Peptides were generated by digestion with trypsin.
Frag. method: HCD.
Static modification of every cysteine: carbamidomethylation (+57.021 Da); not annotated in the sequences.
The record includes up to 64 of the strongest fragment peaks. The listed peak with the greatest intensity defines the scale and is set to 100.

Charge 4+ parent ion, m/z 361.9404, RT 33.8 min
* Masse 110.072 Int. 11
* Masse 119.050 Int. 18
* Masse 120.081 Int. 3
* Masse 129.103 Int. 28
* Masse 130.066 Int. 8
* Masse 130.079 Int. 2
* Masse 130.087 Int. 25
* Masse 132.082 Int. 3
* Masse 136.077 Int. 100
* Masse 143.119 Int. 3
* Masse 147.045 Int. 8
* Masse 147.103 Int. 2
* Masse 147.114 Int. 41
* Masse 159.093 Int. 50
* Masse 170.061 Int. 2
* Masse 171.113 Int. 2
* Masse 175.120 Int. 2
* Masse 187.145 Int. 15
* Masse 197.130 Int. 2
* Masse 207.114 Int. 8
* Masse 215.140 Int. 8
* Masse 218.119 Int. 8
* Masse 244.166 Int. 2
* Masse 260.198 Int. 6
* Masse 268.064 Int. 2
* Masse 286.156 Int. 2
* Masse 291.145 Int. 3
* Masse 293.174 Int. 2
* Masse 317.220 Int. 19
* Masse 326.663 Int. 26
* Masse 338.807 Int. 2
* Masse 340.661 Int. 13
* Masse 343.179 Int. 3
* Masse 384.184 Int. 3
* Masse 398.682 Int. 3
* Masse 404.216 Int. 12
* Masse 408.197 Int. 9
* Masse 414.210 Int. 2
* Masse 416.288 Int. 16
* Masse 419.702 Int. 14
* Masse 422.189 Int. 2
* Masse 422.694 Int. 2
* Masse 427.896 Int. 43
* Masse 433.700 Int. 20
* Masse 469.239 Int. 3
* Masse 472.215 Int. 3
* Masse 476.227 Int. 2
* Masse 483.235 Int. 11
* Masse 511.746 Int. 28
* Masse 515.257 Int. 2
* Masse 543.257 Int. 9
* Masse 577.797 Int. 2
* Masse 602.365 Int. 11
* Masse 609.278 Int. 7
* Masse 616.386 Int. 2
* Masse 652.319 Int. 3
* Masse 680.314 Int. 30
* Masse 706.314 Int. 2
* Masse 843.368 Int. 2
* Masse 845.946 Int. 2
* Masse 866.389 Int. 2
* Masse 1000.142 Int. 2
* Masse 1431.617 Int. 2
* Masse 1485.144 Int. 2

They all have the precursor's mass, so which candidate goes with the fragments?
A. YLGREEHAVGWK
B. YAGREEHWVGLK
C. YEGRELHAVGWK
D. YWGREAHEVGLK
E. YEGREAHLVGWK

Option B, YAGREEHWVGLK.

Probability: 99%
Ion assignments: 147.11 (y1+) | 260.20 (y2+) | 317.22 (y3+) | 416.29 (y4+) | 602.37 (y5+) | 404.22 (y10+++) | 427.90 (y11+++) | 706.31 (b6+) | 843.37 (b7+) | 422.19 (b7++) | 129.10 (y1-H2O+) | 130.09 (y1-NH3+) | 293.17 (y5-NH3++) | 207.11 (a2+) | 143.12 (int(GL-CO)) | 171.11 (int(GL)) | 286.16 (int(WV)) | 343.18 (int(WVG)) | 414.21 (int(AGRE)) | 472.22 (int(GREE)) | 110.07 (imm H) | 136.08 (imm Y) | 159.09 (imm W) | 422.69 (b7++ isotope)